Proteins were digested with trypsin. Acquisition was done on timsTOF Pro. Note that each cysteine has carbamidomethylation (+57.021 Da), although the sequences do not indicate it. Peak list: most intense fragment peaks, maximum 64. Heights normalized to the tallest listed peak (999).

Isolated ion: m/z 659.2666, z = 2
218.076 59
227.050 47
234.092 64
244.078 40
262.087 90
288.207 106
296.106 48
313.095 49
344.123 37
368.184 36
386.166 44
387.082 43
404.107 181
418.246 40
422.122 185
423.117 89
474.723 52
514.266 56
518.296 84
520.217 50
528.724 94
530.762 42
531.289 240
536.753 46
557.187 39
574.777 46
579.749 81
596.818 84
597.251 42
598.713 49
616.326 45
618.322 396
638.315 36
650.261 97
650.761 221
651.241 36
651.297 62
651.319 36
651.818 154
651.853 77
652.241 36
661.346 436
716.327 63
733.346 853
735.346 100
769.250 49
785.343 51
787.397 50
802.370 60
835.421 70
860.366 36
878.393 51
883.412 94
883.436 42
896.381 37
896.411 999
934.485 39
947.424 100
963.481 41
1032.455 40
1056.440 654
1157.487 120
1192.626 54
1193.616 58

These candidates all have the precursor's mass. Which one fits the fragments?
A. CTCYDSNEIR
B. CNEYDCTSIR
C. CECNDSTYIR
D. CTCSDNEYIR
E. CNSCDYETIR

CTCYDSNEIR, choice A. Matched b and y fragment ions: 10 for A, 2 for B, 2 for C, 7 for D and 3 for E.

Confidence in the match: 99%
Marked peaks:
234.092 → a2
244.078 → b2-18
262.087 → b2
288.207 → y2
404.107 → b3-18
422.122 → b3
514.266 → y4-17
520.217 → y8-17^2
528.724 → y8^2
531.289 → y4
618.322 → y5
650.261 → p-18^2
650.761 → p-17^2
716.327 → y6-17
733.346 → y6
878.393 → y7-18
896.411 → y7
1056.440 → y8
1157.487 → y9